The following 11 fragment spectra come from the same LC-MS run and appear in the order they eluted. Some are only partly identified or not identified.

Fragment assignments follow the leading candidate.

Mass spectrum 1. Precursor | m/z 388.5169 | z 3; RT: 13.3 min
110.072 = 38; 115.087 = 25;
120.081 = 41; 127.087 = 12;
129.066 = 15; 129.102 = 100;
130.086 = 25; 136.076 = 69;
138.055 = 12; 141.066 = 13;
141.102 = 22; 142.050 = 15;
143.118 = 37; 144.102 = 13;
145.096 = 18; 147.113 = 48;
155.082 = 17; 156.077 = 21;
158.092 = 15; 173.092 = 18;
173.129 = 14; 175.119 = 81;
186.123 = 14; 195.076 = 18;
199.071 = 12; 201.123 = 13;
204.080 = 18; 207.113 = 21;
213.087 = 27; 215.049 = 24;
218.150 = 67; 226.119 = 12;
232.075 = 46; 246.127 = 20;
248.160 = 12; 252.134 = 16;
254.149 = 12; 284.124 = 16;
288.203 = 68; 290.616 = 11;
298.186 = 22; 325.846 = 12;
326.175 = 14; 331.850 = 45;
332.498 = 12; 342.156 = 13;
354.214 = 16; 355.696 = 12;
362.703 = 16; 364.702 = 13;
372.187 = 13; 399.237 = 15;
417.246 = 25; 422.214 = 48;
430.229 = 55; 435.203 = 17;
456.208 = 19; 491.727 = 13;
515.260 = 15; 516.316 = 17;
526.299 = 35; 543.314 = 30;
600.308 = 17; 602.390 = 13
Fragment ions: 175.119 = y1; 364.702 = y6(2+); 158.092 = y1-17; 298.186 = y5-18(2+); 355.696 = y6-18(2+); 515.260 = y9-18(2+); 199.071 = b2-18
Shortlist:
1. DTMSDLPEVR via the M+1 peak	outside chance
2. QDPASYAPDAK via the M+1 peak	outside chance
Another sequence also explains some of the peaks.

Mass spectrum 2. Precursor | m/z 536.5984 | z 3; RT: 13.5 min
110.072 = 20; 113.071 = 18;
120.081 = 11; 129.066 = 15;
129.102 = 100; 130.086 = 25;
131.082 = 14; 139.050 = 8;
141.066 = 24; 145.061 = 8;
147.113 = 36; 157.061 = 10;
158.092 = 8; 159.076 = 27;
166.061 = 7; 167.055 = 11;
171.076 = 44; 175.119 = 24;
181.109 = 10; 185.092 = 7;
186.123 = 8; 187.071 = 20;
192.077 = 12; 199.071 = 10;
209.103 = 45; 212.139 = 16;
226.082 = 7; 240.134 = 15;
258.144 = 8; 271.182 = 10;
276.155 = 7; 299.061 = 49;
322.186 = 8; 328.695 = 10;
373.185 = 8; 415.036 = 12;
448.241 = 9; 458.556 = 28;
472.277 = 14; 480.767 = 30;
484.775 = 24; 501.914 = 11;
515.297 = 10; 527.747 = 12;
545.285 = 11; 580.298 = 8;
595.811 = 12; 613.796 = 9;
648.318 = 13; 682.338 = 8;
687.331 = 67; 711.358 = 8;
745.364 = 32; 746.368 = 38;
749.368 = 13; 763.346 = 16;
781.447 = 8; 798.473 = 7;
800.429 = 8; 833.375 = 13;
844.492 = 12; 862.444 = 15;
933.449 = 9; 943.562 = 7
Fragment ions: 147.113 = y1; 276.155 = y2; 448.241 = y4; 648.318 = y6; 763.346 = y7; 933.449 = y9; 711.358 = y13(2+); 187.071 = b2; 746.368 = b7; 129.102 = y1-18; 130.086 = y1-17; 258.144 = y2-18; 159.076 = a2
Shortlist:
1. GETTTK[Carbamidomethyl]AVDAETAEK	favoured
2. [Carbamidomethyl]-GETTTKAVDAETAEK	outside chance
Same sequence; the site is what is uncertain.

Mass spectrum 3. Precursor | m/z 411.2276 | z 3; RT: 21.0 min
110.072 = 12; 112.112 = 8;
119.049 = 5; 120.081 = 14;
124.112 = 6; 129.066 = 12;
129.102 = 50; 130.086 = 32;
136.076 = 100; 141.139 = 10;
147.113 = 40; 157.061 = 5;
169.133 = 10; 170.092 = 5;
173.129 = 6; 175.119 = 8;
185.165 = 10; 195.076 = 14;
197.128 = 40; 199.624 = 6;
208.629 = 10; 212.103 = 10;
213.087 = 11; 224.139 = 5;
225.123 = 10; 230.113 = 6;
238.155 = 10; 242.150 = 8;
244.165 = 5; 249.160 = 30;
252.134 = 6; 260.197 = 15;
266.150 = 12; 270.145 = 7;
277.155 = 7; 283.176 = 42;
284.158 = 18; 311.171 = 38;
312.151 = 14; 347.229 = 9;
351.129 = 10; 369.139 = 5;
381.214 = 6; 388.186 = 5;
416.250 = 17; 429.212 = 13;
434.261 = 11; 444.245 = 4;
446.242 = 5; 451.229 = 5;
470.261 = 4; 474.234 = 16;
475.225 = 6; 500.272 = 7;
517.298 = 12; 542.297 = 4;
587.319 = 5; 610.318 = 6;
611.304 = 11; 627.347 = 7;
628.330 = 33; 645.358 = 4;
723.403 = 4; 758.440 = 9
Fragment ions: 147.113 = y1; 260.197 = y2; 129.066 = b1; 242.150 = b2; 627.347 = b7; 129.102 = y1-18; 130.086 = y1-17; 587.319 = y5-18; 224.139 = b2-18
Shortlist:
1. [Carbamidomethyl]-ALVGGTAPM[Oxidation]TIK	uncertain
2. QAASSLQQASLK	outside chance
Another sequence also explains some of the peaks.

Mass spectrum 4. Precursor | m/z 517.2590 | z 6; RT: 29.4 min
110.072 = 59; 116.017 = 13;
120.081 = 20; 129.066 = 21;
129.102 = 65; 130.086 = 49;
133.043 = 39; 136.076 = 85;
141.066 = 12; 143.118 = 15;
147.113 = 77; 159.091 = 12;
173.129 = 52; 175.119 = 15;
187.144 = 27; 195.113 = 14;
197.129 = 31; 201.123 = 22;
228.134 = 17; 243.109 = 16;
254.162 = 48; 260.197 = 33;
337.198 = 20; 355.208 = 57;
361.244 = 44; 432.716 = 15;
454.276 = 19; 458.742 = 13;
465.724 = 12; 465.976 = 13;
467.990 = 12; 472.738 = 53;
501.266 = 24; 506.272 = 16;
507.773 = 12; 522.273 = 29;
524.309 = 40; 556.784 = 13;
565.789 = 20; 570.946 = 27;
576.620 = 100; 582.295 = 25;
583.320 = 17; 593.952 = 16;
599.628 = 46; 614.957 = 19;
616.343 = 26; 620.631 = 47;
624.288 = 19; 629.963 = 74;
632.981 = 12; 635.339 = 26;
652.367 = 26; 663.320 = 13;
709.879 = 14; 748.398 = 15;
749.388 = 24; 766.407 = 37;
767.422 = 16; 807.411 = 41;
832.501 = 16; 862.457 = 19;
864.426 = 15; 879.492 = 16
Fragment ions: none
Shortlist: unknown

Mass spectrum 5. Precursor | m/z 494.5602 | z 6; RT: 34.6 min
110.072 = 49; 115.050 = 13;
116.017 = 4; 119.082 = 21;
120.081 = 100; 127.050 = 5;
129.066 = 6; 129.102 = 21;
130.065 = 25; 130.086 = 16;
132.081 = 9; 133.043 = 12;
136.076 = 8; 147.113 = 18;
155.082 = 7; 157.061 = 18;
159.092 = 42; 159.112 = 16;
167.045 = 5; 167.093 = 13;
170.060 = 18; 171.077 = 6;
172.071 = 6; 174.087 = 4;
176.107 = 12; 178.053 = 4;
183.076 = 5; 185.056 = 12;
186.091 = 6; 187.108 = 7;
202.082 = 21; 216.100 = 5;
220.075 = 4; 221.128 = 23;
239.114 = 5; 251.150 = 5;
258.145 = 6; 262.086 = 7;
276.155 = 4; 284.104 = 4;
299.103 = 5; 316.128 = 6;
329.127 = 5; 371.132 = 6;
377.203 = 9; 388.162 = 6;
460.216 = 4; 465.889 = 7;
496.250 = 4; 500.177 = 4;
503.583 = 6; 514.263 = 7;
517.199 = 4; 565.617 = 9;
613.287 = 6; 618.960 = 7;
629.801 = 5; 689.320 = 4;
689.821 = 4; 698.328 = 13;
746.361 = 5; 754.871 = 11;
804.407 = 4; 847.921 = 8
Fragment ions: 147.113 = y1; 276.155 = y2; 377.203 = y3; 514.263 = y4; 629.801 = y10(2+); 698.328 = y11(2+); 465.889 = y11(3+); 754.871 = y12(2+); 503.583 = y12(3+); 804.407 = y13(2+); 847.921 = y14(2+); 565.617 = y14(3+); 618.960 = y15(3+); 202.082 = b2; 388.162 = b3; 517.199 = b4; 129.102 = y1-18; 130.086 = y1-17; 258.145 = y2-18; 496.250 = y4-18; 689.320 = y11-18(2+); 689.821 = y11-17(2+); 746.361 = y12-17(2+); 185.056 = b2-17; 371.132 = b3-17; 500.177 = b4-17; 174.087 = a2; 129.066 = int AG; 159.112 = int SV-28; 172.071 = int GN; 187.108 = int SV; 216.100 = int NT; 239.114 = int HT; 251.150 = int LH; 262.086 = int TC[Carbamidomethyl]; 316.128 = int WE; 110.072 = Imm-H; 120.081 = Imm-F; 133.043 = Imm-C(cam); 159.092 = Imm-W
Shortlist:
1. SNWEAGNTFTC[Carbamidomethyl]SVLHEGLHNH[Carbamidomethyl]HTEK	outside chance
2. SNWEAGNTFTC[Carbamidomethyl]SVLHEGLH[Carbamidomethyl]NHHTEK	outside chance
3. SNWEAGNTFTC[Carbamidomethyl]SVLHE[Carbamidomethyl]GLHNHHTEK	outside chance
Same sequence; the site is what is uncertain.

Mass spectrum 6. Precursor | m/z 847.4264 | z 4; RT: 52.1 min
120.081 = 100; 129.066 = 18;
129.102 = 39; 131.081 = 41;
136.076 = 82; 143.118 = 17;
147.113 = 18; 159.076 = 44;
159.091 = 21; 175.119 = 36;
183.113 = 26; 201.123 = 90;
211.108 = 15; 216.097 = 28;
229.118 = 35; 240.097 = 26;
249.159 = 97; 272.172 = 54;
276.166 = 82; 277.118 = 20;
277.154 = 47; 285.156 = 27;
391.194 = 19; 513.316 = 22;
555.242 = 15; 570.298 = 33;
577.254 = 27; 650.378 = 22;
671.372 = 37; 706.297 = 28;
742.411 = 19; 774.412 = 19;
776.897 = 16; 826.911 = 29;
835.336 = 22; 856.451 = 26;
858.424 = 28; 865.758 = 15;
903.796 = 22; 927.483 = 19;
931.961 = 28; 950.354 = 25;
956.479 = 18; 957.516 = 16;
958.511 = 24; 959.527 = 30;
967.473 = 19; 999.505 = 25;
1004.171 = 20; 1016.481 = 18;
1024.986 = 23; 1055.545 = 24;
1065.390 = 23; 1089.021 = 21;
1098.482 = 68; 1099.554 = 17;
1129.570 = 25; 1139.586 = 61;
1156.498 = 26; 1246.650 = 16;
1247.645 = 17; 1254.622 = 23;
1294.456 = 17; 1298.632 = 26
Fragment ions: 175.119 = y1; 272.172 = y2; 513.316 = y5; 650.378 = y6; 999.505 = y8; 826.911 = y14(2+); 1055.545 = y18(2+); 159.076 = b2; 774.412 = b9; 1298.632 = y22-17(2+); 131.081 = a2; 1129.570 = p(3+); 136.076 = Imm-Y; 159.091 = Imm-W
Shortlist:
1. SALGSSALSD[Carbamidomethyl]MISISEKPLAEQDWYHGAIPR	outside chance
2. [Carbamidomethyl]-SALGSSALSDMISISEKPLAEQDWYHGAIPR	outside chance
3. SALGSSALSDM[Carbamidomethyl]ISISEKPLAEQDWYHGAIPR	outside chance
Same sequence; the site is what is uncertain.

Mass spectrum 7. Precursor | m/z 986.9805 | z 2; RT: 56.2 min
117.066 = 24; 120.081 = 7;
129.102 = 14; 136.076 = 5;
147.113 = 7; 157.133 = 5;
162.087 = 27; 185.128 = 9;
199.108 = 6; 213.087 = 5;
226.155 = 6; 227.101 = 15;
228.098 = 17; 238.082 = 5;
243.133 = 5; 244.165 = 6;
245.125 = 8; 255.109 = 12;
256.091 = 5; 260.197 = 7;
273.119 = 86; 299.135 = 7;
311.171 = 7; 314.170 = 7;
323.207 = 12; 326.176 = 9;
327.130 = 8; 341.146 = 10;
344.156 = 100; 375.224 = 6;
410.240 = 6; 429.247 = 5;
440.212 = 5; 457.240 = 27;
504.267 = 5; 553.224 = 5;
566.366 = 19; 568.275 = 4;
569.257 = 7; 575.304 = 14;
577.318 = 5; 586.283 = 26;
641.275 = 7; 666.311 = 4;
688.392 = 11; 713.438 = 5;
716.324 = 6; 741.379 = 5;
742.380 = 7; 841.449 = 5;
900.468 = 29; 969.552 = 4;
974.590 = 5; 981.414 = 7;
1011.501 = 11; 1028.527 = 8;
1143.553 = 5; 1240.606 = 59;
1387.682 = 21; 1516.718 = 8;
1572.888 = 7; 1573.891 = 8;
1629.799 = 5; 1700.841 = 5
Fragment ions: 147.113 = y1; 260.197 = y2; 375.224 = y3; 504.267 = y4; 575.304 = y5; 688.392 = y6; 900.468 = y8; 1028.527 = y9; 1143.553 = y10; 1240.606 = y11; 1387.682 = y12; 1516.718 = y13; 1629.799 = y14; 1700.841 = y15; 273.119 = b2; 344.156 = b3; 457.240 = b4; 586.283 = b5; 129.102 = y1-18; 1011.501 = y9-17; 255.109 = b2-18; 256.091 = b2-17; 327.130 = b3-17; 440.212 = b4-17; 568.275 = b5-18; 569.257 = b5-17; 716.324 = b6-17; 117.066 = a1; 245.125 = a2; 429.247 = a4; 157.133 = int AL-28; 185.128 = int AL; 213.087 = int PD; 243.133 = int LE; 314.170 = int ALE; 341.146 = int PDQ; 553.224 = int PDQPD; 641.275 = int PDIAED; 666.311 = int PDQPDI; 120.081 = Imm-F
Shortlist:
1. [Carbamidomethyl]-SQALEFPDQPDIAEDLK	outside chance

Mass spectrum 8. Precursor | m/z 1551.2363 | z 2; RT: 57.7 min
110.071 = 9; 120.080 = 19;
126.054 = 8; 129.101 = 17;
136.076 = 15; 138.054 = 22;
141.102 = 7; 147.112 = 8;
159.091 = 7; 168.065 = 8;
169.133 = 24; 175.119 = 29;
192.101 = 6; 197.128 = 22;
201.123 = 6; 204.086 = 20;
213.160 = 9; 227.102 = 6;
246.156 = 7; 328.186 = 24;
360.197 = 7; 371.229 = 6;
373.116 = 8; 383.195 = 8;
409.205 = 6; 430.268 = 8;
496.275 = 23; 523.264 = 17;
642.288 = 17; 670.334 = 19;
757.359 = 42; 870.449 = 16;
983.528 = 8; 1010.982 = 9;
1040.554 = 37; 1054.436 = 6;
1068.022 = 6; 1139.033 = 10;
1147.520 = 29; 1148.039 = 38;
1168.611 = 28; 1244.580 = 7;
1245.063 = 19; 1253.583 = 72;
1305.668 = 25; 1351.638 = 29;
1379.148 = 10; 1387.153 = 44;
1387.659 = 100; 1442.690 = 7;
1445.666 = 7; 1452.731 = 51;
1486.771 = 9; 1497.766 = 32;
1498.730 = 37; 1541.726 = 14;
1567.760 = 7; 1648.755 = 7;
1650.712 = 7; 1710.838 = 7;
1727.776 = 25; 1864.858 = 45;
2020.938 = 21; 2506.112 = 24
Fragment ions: 175.119 = y1; 246.156 = y2; 360.197 = y3; 523.264 = y4; 670.334 = y5; 757.359 = y6; 870.449 = y7; 983.528 = y8; 1040.554 = y9; 1168.611 = y10; 1305.668 = y11; 1452.731 = y12; 1567.760 = y13; 1727.776 = y14; 1864.858 = y15; 2020.938 = y17; 1010.982 = y17(2+); 1147.520 = y19(2+); 2506.112 = y21; 1253.583 = y21(2+); 1351.638 = y23(2+); 1387.153 = y24(2+); 213.160 = b2; 328.186 = b3; 496.275 = b5; 1648.755 = b15; 1139.033 = y19-17(2+); 1244.580 = y21-18(2+); 1245.063 = y21-17(2+); 1541.726 = p-18(2+); 169.133 = int PV-28; 197.128 = int PV; 201.123 = int LS; 371.229 = int GLLS; 373.116 = int PDC[Carbamidomethyl]; 383.195 = int DAPV; 409.205 = int PVPD; 642.288 = int PDC[Carbamidomethyl]LGV; 110.071 = Imm-H; 120.080 = Imm-F; 136.076 = Imm-Y; 1387.659 = y24(2+) 13C
Shortlist:
1. VLDAPVPDC[Carbamidomethyl]LGVHC[Carbamidomethyl]DFHQGLLSFYNAR via the M+1 peak	secure
PTMs: carbamidomethylation on C9 and carbamidomethylation on C14
Explained intensity: 77%
Cleavages seen: 22 of 26
Order not shown by the fragments: V1-L2, P7-D8, C9-L10, G11-V12

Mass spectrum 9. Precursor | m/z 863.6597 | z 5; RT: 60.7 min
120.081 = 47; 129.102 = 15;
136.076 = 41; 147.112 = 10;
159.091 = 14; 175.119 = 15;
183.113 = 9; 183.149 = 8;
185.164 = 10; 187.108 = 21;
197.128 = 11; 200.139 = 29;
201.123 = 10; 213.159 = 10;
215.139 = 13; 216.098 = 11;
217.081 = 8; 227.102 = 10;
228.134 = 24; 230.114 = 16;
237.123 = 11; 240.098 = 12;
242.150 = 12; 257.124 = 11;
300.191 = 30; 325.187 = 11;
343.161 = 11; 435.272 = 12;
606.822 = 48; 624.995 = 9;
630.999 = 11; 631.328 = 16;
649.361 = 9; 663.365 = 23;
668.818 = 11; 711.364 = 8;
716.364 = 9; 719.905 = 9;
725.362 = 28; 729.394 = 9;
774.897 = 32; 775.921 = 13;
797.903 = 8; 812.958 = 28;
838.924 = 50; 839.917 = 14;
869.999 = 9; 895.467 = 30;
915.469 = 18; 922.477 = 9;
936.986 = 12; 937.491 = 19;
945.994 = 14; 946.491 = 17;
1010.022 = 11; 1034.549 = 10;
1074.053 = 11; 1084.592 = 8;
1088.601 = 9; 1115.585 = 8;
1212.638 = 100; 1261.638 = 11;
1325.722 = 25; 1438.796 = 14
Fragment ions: 175.119 = y1; 435.272 = y3; 649.361 = y5; 325.187 = y5(2+); 915.469 = y7; 1115.585 = y9; 1212.638 = y10; 606.822 = y10(2+); 1325.722 = y11; 663.365 = y11(2+); 1438.796 = y12; 719.905 = y12(2+); 812.958 = y14(2+); 1034.549 = y18(2+); 668.818 = b12(2+); 725.362 = b13(2+); 774.897 = b14(2+); 838.924 = b15(2+); 895.467 = b16(2+); 945.994 = b17(2+); 630.999 = b17(3+); 1010.022 = b18(2+); 1074.053 = b19(2+); 716.364 = b19(3+); 936.986 = b17-18(2+); 183.149 = a2; 183.113 = int IS-18; 185.164 = int IV-28; 187.108 = int SV; 197.128 = int LT-18; 200.139 = int VQ-28; 201.123 = int IS; 213.159 = int IV; 215.139 = int LT; 216.098 = int TN; 217.081 = int DT; 228.134 = int VQ; 230.114 = int TQ; 242.150 = int QI; 257.124 = int QQ; 300.191 = int ISV; 343.161 = int QVD; 120.081 = Imm-F; 631.328 = b17(3+) 13C; 937.491 = b17-18(2+) 13C; 946.491 = b17(2+) 13C
Shortlist:
1. IPTC[Carbamidomethyl]HDKPGTTQIVQLTQQVDTNISVILPTVHEVDIFR via the M+1 peak	probable
PTMs: carbamidomethylation on C4
Explained intensity: 80%
Cleavages seen: 18 of 37
Order not shown by the fragments: I1-Q12, D21-I24, S25-V26, T30-V31, H32-E33, V34-D35, I36-F37

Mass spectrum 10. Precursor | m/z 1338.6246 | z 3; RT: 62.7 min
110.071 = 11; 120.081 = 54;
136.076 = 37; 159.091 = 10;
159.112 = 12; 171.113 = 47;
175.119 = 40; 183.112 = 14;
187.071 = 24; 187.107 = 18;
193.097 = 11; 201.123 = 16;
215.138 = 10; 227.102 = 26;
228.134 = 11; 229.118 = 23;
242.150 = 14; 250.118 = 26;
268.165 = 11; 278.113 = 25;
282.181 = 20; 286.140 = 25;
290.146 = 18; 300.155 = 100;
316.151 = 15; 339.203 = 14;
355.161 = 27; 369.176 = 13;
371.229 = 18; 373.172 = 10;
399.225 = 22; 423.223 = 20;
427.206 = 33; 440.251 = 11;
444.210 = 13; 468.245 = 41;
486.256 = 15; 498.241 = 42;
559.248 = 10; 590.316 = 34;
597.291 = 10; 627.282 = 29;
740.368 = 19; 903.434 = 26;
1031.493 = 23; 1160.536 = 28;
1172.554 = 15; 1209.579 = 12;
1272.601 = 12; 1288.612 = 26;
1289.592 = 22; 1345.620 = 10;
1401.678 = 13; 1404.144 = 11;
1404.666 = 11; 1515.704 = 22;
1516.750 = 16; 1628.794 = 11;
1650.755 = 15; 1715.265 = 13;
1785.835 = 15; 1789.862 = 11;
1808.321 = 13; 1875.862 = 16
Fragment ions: 175.119 = y1; 290.146 = y2; 427.206 = y3; 498.241 = y4; 627.282 = y5; 740.368 = y6; 903.434 = y7; 1031.493 = y8; 1160.536 = y9; 1401.678 = y11; 1515.704 = y12; 1628.794 = y13; 1875.862 = y15; 1404.144 = y23(2+); 1650.755 = y27(2+); 1715.265 = y28(2+); 1808.321 = y30(2+); 171.113 = b2; 300.155 = b3; 399.225 = b4; 486.256 = b5; 1345.620 = y22-18(2+); 468.245 = b5-18; 1289.592 = b12-17; 371.229 = a4; 159.112 = int VS-28; 187.071 = int GE; 187.107 = int VS; 201.123 = int EV-28; 228.134 = int VQ; 229.118 = int EV; 242.150 = int LQ; 250.118 = int NY-28; 278.113 = int NY; 286.140 = int GEV; 316.151 = int EVS; 373.172 = int GEVS; 110.071 = Imm-H; 120.081 = Imm-F; 136.076 = Imm-Y
Shortlist:
1. LGEVSVESENYVQAVEEFQ[Deamidated]SC[Carbamidomethyl]LNLQEQYLEAHDR	outside chance
2. LGEVSVESENYVQ[Deamidated]AVEEFQSC[Carbamidomethyl]LNLQEQYLEAHDR	outside chance
3. LGEVSVESEN[Deamidated]YVQAVEEFQSC[Carbamidomethyl]LNLQEQYLEAHDR	outside chance
Same sequence; the site is what is uncertain.

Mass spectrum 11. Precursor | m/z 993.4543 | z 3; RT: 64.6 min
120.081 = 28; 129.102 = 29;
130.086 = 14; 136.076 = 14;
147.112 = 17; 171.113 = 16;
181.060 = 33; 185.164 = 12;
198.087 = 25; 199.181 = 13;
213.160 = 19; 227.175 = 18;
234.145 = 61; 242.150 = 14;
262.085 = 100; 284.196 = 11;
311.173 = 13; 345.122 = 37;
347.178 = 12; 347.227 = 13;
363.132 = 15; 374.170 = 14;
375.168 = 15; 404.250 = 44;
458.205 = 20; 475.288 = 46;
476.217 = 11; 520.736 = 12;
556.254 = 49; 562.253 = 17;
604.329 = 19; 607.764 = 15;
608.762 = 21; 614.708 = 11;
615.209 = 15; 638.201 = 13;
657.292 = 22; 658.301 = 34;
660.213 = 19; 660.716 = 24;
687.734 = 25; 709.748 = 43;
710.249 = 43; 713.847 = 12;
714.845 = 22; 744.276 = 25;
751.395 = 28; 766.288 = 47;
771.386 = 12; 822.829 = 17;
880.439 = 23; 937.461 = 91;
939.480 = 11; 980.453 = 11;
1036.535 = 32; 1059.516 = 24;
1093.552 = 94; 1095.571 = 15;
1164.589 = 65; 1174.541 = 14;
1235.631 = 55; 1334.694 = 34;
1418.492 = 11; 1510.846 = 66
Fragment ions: 120.081 = Imm-F; 136.076 = Imm-Y
Shortlist:
1. ADFPAGIPEC[Carbamidomethyl]GTDALRFGLC[Carbamidomethyl]AYM[Oxidation]SQGR via the M+2 peak	outside chance
2. AVC[Carbamidomethyl]SQEAM[Oxidation]TGPC[Carbamidomethyl]RAVMPRWYFDLSK via the M+2 peak	outside chance
Another sequence also explains some of the peaks.

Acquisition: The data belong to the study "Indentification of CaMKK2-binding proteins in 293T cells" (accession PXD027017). Sample origin: Homo sapiens. Affinity pull-down of Flag-tagged CaMKK2 from 293T cells under cystine starvation to identify CaMKK2-binding proteins. Flag-CaMKK2 immunoprecipitate is compared with an empty vector Flag control. Sample details: strain: HEK293T; material: cells; genotype: overexpression of Flag-CaMKK2; treatment: pull-down with bait Flag-CaMKK2; extract: anti-Flag immunoprecipitate. Proteolysis: trypsin. Acquired on Q Exactive with HCD.